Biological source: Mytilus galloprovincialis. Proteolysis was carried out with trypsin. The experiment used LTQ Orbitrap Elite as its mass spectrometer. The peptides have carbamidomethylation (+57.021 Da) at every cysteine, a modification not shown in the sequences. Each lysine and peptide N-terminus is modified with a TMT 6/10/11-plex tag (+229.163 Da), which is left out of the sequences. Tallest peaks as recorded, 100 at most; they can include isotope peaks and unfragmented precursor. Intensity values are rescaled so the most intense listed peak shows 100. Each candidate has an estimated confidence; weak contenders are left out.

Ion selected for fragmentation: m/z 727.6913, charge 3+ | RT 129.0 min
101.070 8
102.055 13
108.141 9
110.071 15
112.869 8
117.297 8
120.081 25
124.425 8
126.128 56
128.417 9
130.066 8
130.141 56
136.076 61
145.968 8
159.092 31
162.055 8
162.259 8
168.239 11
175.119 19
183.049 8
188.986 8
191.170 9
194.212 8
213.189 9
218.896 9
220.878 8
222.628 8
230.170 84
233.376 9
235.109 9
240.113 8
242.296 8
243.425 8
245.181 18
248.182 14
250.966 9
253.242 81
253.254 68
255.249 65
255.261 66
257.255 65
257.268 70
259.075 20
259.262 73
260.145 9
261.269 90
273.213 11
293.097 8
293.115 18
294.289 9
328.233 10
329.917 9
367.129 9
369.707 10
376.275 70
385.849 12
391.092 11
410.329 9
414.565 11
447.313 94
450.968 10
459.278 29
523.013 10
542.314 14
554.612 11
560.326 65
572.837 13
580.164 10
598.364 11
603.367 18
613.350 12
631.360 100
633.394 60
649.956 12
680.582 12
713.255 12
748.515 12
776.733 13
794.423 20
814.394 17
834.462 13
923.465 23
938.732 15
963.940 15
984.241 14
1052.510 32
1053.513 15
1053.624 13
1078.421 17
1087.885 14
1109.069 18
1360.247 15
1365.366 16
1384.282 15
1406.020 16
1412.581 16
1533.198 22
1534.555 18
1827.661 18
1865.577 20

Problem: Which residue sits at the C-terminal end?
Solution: Lysine, i.e. K.

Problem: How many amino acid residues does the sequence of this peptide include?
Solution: Number of residues: 15.

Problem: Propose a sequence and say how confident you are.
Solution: ASATAYEEM[Oxidation]SDFWAK, probability 99%

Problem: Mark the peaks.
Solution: immonium E 102.055 | immonium F 120.081 | tag reporter 126.128 | tag reporter 130.141 | immonium Y 136.076 | immonium W 159.092 | whole tag 230.170 | a1 273.213 | y1 376.275 | y2 447.313 | b3 459.278 | b4-H2O 542.314 | b4 560.326 | a5 603.367 | b5-H2O 613.350 | b5 631.360 | y3 633.394 | b6 794.423 | b7 923.465 | b8 1052.510 | b8 13C 1053.513

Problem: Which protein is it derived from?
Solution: Succinate dehydrogenase (Ubiquinone) cytochrome b560 subunit (MGAL_10B013900, A0A8B6HKE5), residues 30 to 44.